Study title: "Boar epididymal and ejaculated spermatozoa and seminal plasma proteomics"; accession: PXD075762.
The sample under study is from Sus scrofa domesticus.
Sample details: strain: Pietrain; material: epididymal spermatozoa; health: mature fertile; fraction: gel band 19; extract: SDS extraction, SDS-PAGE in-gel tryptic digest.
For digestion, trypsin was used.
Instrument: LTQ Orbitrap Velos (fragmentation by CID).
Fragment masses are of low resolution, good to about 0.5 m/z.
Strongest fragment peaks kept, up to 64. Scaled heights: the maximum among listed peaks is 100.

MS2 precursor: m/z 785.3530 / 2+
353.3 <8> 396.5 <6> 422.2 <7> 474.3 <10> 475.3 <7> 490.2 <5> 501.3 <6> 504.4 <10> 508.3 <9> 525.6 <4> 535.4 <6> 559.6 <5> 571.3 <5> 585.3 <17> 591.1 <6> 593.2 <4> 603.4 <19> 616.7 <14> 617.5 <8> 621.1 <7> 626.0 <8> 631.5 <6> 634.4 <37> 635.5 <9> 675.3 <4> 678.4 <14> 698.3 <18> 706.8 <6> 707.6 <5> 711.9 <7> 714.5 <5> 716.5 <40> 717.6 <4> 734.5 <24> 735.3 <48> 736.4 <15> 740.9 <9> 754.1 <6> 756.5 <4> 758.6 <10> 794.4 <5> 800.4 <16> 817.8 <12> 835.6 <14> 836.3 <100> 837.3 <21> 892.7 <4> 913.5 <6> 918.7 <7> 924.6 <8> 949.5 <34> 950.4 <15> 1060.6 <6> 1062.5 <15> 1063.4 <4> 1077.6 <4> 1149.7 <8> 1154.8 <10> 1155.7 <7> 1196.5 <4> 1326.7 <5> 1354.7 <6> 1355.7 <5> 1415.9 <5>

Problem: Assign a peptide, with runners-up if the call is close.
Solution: GVTYSLITTC[Carbamidomethyl]C[Carbamidomethyl]TGH (99%)

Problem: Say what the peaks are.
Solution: y4 474.3, y5 634.4, y6 735.3, y7 836.3, y8 949.5, y9 1062.5, y10 1149.7, b5 508.3, b7 734.5, b8 835.6, b5-18 490.2, b6-18 603.4, b7-18 716.5, b9-18 918.7, y5 isotope 635.5, b7-18 isotope 717.6, y6 isotope 736.4, y7 isotope 837.3, y8 isotope 950.4, y9 isotope 1063.4

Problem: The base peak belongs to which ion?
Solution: Ion: y7. m/z: 836.3. Corresponds to the last 7 residues (TTCCTGH), charge 1+.

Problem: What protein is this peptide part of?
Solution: Sperm acrosome associated 4 (SPACA4, D5K890), residues 81 to 94.

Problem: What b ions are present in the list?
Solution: b5, b7 and b8.